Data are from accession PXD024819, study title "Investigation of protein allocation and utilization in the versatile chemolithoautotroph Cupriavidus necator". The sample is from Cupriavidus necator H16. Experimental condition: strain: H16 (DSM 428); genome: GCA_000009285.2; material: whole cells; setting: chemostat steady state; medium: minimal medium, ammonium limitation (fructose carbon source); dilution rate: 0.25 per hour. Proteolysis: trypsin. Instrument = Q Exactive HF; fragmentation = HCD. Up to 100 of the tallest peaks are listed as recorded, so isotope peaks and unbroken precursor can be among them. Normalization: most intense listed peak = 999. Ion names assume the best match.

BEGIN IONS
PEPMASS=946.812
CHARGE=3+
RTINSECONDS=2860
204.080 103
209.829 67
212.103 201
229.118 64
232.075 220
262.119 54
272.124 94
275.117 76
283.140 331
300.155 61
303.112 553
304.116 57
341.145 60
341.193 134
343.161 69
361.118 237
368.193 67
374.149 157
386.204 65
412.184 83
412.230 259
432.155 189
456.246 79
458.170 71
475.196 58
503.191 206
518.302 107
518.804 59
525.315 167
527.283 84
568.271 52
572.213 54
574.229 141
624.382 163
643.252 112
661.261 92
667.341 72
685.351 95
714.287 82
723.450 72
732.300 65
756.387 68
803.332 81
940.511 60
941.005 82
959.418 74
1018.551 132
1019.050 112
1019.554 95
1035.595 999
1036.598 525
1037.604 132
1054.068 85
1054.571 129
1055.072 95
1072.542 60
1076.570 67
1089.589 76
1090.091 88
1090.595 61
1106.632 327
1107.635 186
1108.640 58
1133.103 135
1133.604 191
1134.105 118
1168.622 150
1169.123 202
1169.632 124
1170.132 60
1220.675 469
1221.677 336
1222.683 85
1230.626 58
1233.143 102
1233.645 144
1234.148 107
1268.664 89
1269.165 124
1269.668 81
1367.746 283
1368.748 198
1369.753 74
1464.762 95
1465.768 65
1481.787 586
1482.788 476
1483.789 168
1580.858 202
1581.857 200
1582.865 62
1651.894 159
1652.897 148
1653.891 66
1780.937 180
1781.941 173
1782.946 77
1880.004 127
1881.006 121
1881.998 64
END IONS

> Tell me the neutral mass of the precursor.
First m/z − 1.00728, then × 3: 2837.414 Da.

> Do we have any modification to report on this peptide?
Yep: carbamidomethylation on C3.

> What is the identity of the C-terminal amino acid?
K (lysine).

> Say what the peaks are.
341.193: y3, 412.230: y4, 525.315: y5, 624.382: y6, 723.450: y7, 1035.595: y10, 518.302: y10^2, 1106.632: y11, 1220.675: y12, 1367.746: y13, 1481.787: y14, 1580.858: y15, 1651.894: y16, 1780.937: y17, 1880.004: y18, 940.511: y18^2, 1018.551: y20^2, 1054.068: y21^2, 1089.589: y22^2, 1133.103: y23^2, 1168.622: y24^2, 1233.143: y25^2, 1268.664: y26^2, 303.112: b3, 374.149: b4, 503.191: b5, 574.229: b6, 661.261: b7, 732.300: b8, 803.332: b9, 959.418: b11, 1464.762: y14-17, 643.252: b7-18, 714.287: b8-18, 275.117: a3, 475.196: a5, 204.080: AC[Carbamidomethyl]-28 internal, 229.118: VE internal, 232.075: AC[Carbamidomethyl] internal, 262.119: NF internal, 272.124: AEA internal, 283.140: NAP internal, 300.155: VEA internal, 361.118: C[Carbamidomethyl]AE internal, 432.155: AC[Carbamidomethyl]AE internal, 304.116: b3 isotope, 518.804: y10^2 isotope, 941.005: y18^2 isotope, 1019.050: y20^2 isotope, 1019.554: y20^2 2nd isotope, 1036.598: y10 isotope, 1037.604: y10 2nd isotope, 1054.571: y21^2 isotope, 1055.072: y21^2 2nd isotope, 1090.091: y22^2 isotope, 1090.595: y22^2 2nd isotope, 1107.635: y11 isotope, 1108.640: y11 2nd isotope, 1133.604: y23^2 isotope, 1134.105: y23^2 2nd isotope, 1169.123: y24^2 isotope, 1169.632: y24^2 2nd isotope, 1170.132: y24^2 3rd isotope, 1221.677: y12 isotope, 1222.683: y12 2nd isotope, 1233.645: y25^2 isotope, 1234.148: y25^2 2nd isotope, 1269.165: y26^2 isotope, 1269.668: y26^2 2nd isotope, 1368.748: y13 isotope, 1369.753: y13 2nd isotope, 1465.768: y14-17 isotope, 1482.788: y14 isotope, 1483.789: y14 2nd isotope, 1581.857: y15 isotope, 1582.865: y15 2nd isotope, 1652.897: y16 isotope, 1653.891: y16 2nd isotope, 1781.941: y17 isotope, 1782.946: y17 2nd isotope, 1881.006: y18 isotope, 1881.998: y18 2nd isotope

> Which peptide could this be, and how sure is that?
{"AAC[Carbamidomethyl]AEASAAGVVEAVNFNAPSQVVIAGHK": "99%"}